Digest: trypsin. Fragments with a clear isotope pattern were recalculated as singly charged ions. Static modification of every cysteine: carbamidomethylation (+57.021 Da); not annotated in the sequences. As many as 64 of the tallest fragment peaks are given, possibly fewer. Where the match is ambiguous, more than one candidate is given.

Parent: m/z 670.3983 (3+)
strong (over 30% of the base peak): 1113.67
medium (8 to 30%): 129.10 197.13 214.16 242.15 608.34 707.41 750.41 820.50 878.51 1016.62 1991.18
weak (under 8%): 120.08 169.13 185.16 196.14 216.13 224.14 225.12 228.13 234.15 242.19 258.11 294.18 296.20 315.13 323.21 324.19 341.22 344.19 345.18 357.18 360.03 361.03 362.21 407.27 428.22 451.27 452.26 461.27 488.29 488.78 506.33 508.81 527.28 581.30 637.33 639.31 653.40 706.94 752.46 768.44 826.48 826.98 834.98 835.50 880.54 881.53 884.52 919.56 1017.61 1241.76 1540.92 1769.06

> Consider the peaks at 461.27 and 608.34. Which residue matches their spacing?
For a gap of 147.07, the match is phenylalanine (F), with residue mass 147.07.

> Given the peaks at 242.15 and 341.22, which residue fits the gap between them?
A difference of 99.07 is observed; it matches valine (V), residue mass 99.07.

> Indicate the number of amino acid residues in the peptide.
Residues: 18.

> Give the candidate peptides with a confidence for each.
QLVQEGLKPPVLVFVQSK
How sure: almost certain, 99%
Could also be: nothing close

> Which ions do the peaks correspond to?
234.15 y(2); 362.21 y(3); 461.27 y(4); 608.34 y(5); 707.41 y(6); 820.50 y(7); 919.56 y(8); 1016.62 y(9); 508.81 y(9)++; 1113.67 y(10); 1241.76 y(11); 1540.92 y(14); 834.98 y(15)++; 884.52 y(16)++; 242.15 b(2); 341.22 b(3); 129.10 y(1)-H2O; 216.13 y(2)-H2O; 344.19 y(3)-H2O; 345.18 y(3)-NH3; 826.48 y(15)-NH3++; 224.14 b(2)-H2O; 225.12 b(2)-NH3; 323.21 b(3)-H2O; 324.19 b(3)-NH3; 451.27 b(4)-H2O; 452.26 b(4)-NH3; 581.30 b(5)-NH3; 637.33 b(6)-H2O; 750.41 b(7)-H2O; 878.51 b(8)-H2O; 488.29 b(9)-H2O++; 488.78 b(9)-NH3++; 214.16 a(2); 169.13 int(PV-CO); 197.13 int(PV); 228.13 int(VQ); 242.19 int(LK); 258.11 int(QE); 294.18 int(PPV); 315.13 int(QEG); 357.18 int(VQE); 407.27 int(PPVL); 428.22 int(QEGL); 506.33 int(PPVLV); 653.40 int(PPVLVF); 120.08 immonium F

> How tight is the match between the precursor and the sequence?
Error +0.5 ppm vs. calculated m/z 670.3980.

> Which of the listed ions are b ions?
b2 and b3.